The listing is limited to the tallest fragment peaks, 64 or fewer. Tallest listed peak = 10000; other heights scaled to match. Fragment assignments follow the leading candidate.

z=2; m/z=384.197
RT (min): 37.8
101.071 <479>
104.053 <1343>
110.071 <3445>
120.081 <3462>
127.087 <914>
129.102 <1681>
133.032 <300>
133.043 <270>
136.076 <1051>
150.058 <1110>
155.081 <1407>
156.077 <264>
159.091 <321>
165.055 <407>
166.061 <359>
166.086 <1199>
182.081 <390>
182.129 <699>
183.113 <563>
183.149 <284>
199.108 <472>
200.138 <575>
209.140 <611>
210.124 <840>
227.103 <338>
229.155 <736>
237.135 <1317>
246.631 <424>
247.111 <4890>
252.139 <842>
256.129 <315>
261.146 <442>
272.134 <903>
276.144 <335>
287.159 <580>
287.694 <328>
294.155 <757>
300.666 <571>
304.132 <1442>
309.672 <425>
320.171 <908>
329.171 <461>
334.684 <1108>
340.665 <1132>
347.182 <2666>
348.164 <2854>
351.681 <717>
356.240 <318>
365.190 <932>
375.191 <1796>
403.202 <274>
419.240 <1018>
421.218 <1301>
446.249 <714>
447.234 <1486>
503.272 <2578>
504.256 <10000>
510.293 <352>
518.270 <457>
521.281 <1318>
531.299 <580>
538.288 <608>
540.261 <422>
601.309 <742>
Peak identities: 504.256: b5-NH3, 247.111: y2, 110.071: Imm-H, 348.164: b3-NH3, 347.182: b3-H2O, 503.272: b5-H2O, 375.191: parent-H2O 2+, 447.234: b4-NH3, 304.132: y3, 155.081: internal-GP, 104.053: Imm-M, 521.281: b5, 237.135: internal-VH, 150.058: y1, 365.190: b3, 127.087: internal-GP-CO, 320.171: y6 2+, 252.139: b5-H2O 2+, 210.124: b2-H2O, 294.155: internal-HVG, 601.309: b6-NH3, 446.249: b4-H2O, 209.140: internal-VH-CO, 200.138: a2, 300.666: b6-H2O 2+, 101.071: a1, 261.146: b5 2+, 309.672: b6 2+, 540.261: y5, 403.202: y4
Hits:
1. QVHVGPM (0.99)
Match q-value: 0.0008; Organism: Homo sapiens; Precursor neutral mass: 766.379 Da

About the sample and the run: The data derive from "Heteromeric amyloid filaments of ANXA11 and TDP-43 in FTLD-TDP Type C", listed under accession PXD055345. The sample comes from Homo sapiens. Recorded for this sample: material: prefrontal cortex, sarkosyl-insoluble filament extract; clinical group: FTLD-TDP type C; extract: sarkosyl-insoluble, chymotrypsin digest; fraction: 4. Digestion of the proteins employed chymotrypsin. Instrument: Q Exactive Plus (fragmentation by HCD).